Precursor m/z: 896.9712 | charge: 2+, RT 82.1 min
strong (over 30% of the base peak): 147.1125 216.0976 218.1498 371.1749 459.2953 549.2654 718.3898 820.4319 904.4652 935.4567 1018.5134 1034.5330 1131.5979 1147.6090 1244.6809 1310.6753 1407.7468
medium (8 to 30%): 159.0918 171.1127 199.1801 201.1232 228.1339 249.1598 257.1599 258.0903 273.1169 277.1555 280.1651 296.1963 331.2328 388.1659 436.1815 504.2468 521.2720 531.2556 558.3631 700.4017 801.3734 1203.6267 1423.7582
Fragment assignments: 147.1125 -> y1; 159.0918 -> Imm-W; 171.1127 -> b2; 201.1232 -> y2-17; 216.0976 -> internal-SQ; 218.1498 -> y2; 228.1339 -> internal-LN; 249.1598 -> internal-YL-28; 273.1169 -> internal-GSQ; 277.1555 -> internal-YL; 331.2328 -> y3; 388.1659 -> internal-C(+57.02)VQ; 436.1815 -> internal-GSQY; 459.2953 -> y4; 521.2720 -> a5; 531.2556 -> b5-18; 549.2654 -> b5; 558.3631 -> y5; 718.3898 -> y6; 904.4652 -> y7; 1018.5134 -> y8; 1131.5979 -> y9; 1244.6809 -> y10; 1407.7468 -> y11
Top hit: IGSQYLLNWC(+57.02)VQIAK
Estimated confidence: almost certain
Modifications: carbamidomethylation on C10
Backbone bonds with an ion: 12 of 14
Species: Homo sapiens
Precursor neutral mass: 1791.928 Da
Stretches of unproven order: I1-G2, S3-Q4

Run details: In terms of species, the sample is from Homo sapiens. Conditions of this sample: material: cells; genotype: wild type EGFR; extract: EGFR immunoprecipitate; method: AP-MS, Q Exactive. Fragmented using HCD.